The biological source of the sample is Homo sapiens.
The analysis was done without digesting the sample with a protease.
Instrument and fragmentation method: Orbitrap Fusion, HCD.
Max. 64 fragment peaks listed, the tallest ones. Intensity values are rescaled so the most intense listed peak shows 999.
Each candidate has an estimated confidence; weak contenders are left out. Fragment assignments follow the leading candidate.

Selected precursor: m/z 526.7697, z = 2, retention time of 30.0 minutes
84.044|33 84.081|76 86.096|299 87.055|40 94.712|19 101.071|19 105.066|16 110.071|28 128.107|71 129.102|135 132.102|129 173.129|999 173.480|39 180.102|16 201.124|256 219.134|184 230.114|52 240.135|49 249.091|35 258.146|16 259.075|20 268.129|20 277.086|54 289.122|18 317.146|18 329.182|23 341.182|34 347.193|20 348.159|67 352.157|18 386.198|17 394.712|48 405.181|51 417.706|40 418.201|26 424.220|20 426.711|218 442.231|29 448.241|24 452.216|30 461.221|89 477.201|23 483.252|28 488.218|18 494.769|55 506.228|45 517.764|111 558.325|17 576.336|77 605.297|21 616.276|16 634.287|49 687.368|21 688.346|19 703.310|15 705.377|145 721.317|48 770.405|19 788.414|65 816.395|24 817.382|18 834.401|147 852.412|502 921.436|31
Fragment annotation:
132.102 → y1+
219.134 → y2+
347.193 → y3+
448.241 → y4+
576.336 → y5+
705.377 → y6+
852.412 → y7+
426.711 → y7++
483.252 → y8++
201.124 → b2+
348.159 → b3+
477.201 → b4+
605.297 → b5+
834.401 → b7+
417.706 → b7++
921.436 → b8+
461.221 → b8++
329.182 → y3-H2O+
558.325 → y5-H2O+
687.368 → y6-H2O+
788.414 → y7-CH4SO+
394.712 → y7-CH4SO++
418.201 → y7-NH3++
770.405 → b7-CH4SO+
816.395 → b7-H2O+
817.382 → b7-NH3+
452.216 → b8-H2O++
173.129 → a2+
494.769 → parent-CH4SO++
517.764 → parent-H2O++
230.114 → internal TQ
240.135 → internal EK-H2O
249.091 → internal M(ox)E-CO
258.146 → internal EK
259.075 → internal M(ox)E-H2O
277.086 → internal M(ox)E
317.146 → internal TQS
405.181 → internal M(ox)EK
506.228 → internal M(ox)EKT
84.044 → immonium E-H2O
84.081 → immonium K-NH3
86.096 → immonium L/I
101.071 → immonium Q
Suggested sequence: SIM(ox)EKTQSL
Estimated confidence: 0.99
Calculated mass: 1051.5220 Da
Error: +2.7 ppm
Intensity explained: 86%
Bonds covered: 8 of 8
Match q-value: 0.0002
Protein match: Collagen alpha-1(XIV) chain (COL14A1, Q05707)
Taxon: Homo sapiens
Order not shown by the fragments: none